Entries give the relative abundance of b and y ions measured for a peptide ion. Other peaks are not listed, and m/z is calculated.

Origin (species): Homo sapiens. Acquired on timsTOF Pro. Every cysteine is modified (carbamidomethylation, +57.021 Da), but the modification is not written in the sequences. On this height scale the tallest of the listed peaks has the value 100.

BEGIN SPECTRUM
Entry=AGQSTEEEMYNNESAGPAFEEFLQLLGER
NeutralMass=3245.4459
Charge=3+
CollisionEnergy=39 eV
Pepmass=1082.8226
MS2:
361.183[100] "y3"
445.204[67] "b5"
474.267[35] "y4"
587.351[14] "y5"
690.862[45] "y11++"
715.410[50] "y6"
774.906[75] "y13++"
803.417[43] "y14++"
828.494[45] "y7"
832.332[25] "b8"
882.452[52] "y16++"
963.372[38] "b9"
975.562[25] "y8"
1061.016[41] "y19++"
1104.605[49] "y9"
1126.436[36] "b10"
1233.647[10] "y10"
1483.564[25] "b13"
1570.596[32] "b14"
END SPECTRUM

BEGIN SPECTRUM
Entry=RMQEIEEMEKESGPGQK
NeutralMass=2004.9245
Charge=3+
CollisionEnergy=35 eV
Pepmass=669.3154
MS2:
275.171[45] "y2"
486.267[20] "y5"
545.250[40] "b4"
573.299[100] "y6"
658.334[43] "b5"
702.342[33] "y7"
717.324[65] "b11++"
787.377[64] "b6"
830.437[33] "y8"
916.419[13] "b7"
959.479[19] "y9"
1047.460[23] "b8"
1176.502[36] "b9"
END SPECTRUM

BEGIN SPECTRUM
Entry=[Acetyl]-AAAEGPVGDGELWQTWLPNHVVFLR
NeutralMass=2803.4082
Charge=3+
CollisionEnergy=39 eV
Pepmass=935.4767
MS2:
256.129[40] "b3"
385.172[100] "b4"
442.193[66] "b5"
491.285[58] "y8++"
638.314[35] "b7"
691.391[59] "y11++"
755.420[42] "y12++"
770.467[21] "y6"
848.460[29] "y13++"
905.002[42] "y14++"
969.523[37] "y15++"
981.563[58] "y8"
998.034[60] "y16++"
1084.058[49] "y18++"
1094.647[18] "y9"
1182.118[46] "y20++"
1210.629[46] "y21++"
1280.726[38] "y10"
1381.774[17] "y11"
END SPECTRUM

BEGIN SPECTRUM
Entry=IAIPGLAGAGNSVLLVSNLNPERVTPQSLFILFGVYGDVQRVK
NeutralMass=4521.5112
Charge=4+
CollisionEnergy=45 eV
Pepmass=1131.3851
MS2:
565.371[100] "b6"
636.408[42] "b7"
693.429[91] "b8"
764.466[100] "b9"
1120.611[73] "y10"
1267.679[82] "y11"
1380.763[81] "y12"
1493.848[39] "y13"
END SPECTRUM

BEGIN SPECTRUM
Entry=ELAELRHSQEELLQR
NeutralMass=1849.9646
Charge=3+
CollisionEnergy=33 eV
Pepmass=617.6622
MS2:
303.178[50] "y2"
529.346[57] "y4"
570.294[94] "y9++"
597.299[40] "b10++"
658.388[91] "y5"
661.820[91] "b11++"
704.886[100] "y11++"
769.408[99] "y12++"
787.431[51] "y6"
804.926[77] "y13++"
915.489[48] "y7"
936.490[6] "b8"
1002.521[50] "y8"
1139.580[63] "y9"
END SPECTRUM

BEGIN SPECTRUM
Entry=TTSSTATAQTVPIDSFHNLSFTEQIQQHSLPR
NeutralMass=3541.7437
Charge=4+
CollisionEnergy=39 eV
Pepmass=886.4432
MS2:
472.288[100] "y4"
549.251[93] "b6"
737.405[68] "y6"
785.902[76] "y13++"
865.464[29] "y7"
1347.685[83] "y23++"
END SPECTRUM

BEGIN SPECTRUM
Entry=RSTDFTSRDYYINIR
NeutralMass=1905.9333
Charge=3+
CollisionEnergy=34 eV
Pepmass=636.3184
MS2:
402.246[9] "y3"
460.215[100] "b4"
515.330[4] "y4"
533.749[54] "b9++"
607.283[24] "b5"
615.281[50] "b10++"
678.393[28] "y5"
724.370[60] "y11++"
781.884[22] "y12++"
795.363[21] "b7"
810.376[40] "b13++"
832.407[37] "y13++"
841.457[29] "y6"
875.923[39] "y14++"
956.484[14] "y7"
END SPECTRUM

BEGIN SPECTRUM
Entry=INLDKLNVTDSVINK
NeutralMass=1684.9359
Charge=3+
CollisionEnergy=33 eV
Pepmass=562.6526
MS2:
374.240[54] "y3"
560.340[44] "y5"
584.340[65] "b5"
615.856[55] "y11++"
673.370[46] "y12++"
675.367[76] "y6"
697.424[54] "b6"
776.415[100] "y7"
786.933[42] "y14++"
875.483[33] "y8"
910.536[38] "b8"
989.526[34] "y9"
1102.610[43] "y10"
1345.732[51] "y12"
END SPECTRUM

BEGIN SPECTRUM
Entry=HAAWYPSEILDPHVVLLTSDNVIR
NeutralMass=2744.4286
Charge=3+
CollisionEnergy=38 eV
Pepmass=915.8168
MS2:
209.103[74] "b2"
466.220[30] "b4"
501.314[41] "y4"
616.341[44] "y5"
629.283[37] "b5"
703.373[56] "y6"
731.922[65] "y13++"
759.362[40] "b13++"
789.436[79] "y14++"
804.421[41] "y7"
808.896[65] "b14++"
858.431[58] "b15++"
914.973[36] "b16++"
917.505[42] "y8"
967.041[46] "y17++"
1055.495[60] "b9"
1059.084[100] "y19++"
1140.615[71] "y20++"
1269.174[39] "y22++"
1283.605[15] "b11"
1462.838[33] "y13"
END SPECTRUM